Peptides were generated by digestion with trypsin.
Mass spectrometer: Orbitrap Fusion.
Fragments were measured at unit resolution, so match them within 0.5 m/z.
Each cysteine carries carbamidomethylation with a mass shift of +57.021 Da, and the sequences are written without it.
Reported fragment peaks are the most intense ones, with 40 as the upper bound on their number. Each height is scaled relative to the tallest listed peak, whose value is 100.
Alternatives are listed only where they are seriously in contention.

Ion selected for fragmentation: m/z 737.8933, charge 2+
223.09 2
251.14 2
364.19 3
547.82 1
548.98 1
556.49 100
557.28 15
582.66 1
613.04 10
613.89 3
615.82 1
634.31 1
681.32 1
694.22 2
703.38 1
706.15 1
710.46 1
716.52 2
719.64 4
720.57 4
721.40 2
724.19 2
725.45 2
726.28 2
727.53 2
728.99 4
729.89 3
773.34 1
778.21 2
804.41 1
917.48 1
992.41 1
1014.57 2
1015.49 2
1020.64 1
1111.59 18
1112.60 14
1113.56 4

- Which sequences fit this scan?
  SYLPPLTDEQIAK
Confidence: 99%

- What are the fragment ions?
  251.14 → b(2)
364.19 → b(3)
556.49 → y(10)++
613.04 → y(11)++
728.99 → precursor-H2O++
1014.57 → y(9)
1015.49 → y(9) isotope
1111.59 → y(10)
1112.60 → y(10) isotope